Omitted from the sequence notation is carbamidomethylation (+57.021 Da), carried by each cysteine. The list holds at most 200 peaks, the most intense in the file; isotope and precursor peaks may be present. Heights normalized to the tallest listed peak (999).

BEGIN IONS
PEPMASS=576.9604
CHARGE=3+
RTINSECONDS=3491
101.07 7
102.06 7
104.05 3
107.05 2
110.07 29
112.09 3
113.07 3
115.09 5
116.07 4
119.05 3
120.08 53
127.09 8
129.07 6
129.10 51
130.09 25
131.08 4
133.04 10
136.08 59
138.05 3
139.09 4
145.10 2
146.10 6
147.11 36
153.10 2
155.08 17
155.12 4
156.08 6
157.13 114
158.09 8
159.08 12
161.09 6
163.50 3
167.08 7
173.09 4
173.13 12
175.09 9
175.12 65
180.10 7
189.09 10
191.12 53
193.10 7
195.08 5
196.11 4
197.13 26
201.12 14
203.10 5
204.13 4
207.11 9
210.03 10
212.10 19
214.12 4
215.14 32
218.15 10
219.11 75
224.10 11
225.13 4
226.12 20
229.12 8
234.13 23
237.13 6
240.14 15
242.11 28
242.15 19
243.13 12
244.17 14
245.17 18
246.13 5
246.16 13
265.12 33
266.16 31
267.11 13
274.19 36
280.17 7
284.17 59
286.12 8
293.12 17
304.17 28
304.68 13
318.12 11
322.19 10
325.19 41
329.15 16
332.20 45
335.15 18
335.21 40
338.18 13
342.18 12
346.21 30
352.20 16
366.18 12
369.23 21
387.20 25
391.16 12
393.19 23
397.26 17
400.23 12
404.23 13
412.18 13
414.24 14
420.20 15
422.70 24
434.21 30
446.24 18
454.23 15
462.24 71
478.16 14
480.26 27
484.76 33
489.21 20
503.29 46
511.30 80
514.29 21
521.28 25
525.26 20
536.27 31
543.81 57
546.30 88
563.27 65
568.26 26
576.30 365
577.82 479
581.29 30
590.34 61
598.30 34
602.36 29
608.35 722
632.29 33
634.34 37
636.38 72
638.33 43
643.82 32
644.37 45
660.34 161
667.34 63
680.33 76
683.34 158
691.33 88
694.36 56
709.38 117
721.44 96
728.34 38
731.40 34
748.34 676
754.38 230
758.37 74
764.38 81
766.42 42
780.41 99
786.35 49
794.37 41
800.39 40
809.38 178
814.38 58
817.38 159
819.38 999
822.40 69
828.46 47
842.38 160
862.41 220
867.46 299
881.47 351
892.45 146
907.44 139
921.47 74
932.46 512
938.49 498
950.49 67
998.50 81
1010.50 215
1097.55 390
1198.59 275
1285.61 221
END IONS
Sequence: ALGTTSTSECLPNIHK, 99%
Modified residues: only the fixed ones
Monoisotopic mass: 1727.8512 Da
Mass error: +4.7 ppm
Matched intensity: 24%
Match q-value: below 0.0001
Species: Toxoplasma gondii
Measured neutral mass: 1727.859 Da
Residues the ladder does not order: A1-G3
What each peak is: Imm-E 102.06 | Imm-H 110.07 | y1-H2O 129.10 | y1-NH3 130.09 | Imm-C(cam) 133.04 | y1 147.11 | a2 157.13 | b3 242.15 | y2-H2O 266.16 | y2 284.17 | y5²⁺ 304.68 | b4-H2O 325.19 | y3 397.26 | int. PNIH 462.24 | int. TSEC 478.16 | y4 511.30 | y5 608.35 | y6 721.44 | y7 881.47 | y8 1010.50 | y9 1097.55 | y10 1198.59 | y11 1285.61
Probable co-eluting peptide: AFLAGQEVCR, charge 2, m/z 575.79; its peaks: y1 175.12 | b2 219.11 | b3 332.20 | y2 335.15 | y6 748.34 | y7 819.38 | y8 932.46

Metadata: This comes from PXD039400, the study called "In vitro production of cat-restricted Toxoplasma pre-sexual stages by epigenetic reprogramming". The study covers Homo sapiens and Toxoplasma gondii RH. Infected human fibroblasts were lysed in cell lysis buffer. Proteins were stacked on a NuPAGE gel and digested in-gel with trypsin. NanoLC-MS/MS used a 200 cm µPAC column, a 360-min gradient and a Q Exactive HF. Sample details: strain: RH AP2XII-1 mAID / AP2XI-2 mAID; material: infected human foreskin fibroblast cells; genotype: AP2XII-1 and AP2XI-2 conditional double knockdown (auxin-inducible degron); treatment: indole-3-acetic acid (AP2 depletion); time: 48 h; medium: DMEM with 10% fetal bovine serum. The protease here was trypsin. Acquired on Q Exactive HF.